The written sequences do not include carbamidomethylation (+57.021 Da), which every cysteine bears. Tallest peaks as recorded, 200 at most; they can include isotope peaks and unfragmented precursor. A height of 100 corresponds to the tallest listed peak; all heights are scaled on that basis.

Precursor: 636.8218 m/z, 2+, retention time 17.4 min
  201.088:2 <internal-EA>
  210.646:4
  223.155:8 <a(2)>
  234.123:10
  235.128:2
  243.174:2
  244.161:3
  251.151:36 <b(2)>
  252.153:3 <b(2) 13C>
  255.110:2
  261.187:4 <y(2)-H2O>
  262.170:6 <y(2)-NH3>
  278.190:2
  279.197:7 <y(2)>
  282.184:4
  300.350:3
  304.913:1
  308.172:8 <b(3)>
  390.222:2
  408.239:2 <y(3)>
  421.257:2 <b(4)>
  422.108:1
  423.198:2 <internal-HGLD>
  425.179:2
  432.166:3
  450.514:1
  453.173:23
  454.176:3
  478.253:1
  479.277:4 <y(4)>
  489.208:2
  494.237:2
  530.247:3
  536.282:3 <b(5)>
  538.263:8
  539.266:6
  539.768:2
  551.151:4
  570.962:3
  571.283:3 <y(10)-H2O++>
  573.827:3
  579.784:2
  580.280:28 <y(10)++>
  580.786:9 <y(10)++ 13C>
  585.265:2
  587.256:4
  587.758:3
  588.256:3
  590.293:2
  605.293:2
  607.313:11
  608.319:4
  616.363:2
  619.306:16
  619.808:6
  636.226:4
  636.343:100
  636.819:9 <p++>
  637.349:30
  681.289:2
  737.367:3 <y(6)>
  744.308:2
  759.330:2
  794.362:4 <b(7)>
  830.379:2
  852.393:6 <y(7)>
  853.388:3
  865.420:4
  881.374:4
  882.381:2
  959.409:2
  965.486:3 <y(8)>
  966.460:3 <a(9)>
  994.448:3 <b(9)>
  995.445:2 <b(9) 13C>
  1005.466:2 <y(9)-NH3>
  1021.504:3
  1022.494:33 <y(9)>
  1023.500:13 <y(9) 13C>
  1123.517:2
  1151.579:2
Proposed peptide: LHGLDEEAEQK[Label:2H(4)], confident, 99%
Formula: C53H81[2H]4N15O21
Calculated monoisotopic mass: 1271.6296 Da
Share of listed intensity explained: 39%
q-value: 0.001
From protein: DNA replication licensing factor MCM4 (MCM4, P33991)
Position in protein: 429-439
Organism: Homo sapiens
Precursor neutral mass: 1271.629 Da

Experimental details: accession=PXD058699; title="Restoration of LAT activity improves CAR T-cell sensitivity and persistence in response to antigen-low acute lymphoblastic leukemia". Organism of origin: Homo sapiens. Sample conditions: strain: Jurkat (CD22BBz CAR clone) co-incubated with NALM6; material: cells; time: 15 min co-incubation; extract: phosphopeptides (TiO2 and Fe-NTA enrichment); fraction: high pH fraction 6. enzyme=trypsin. Acquisition details: instrument Q Exactive HF-X, fragmentation HCD.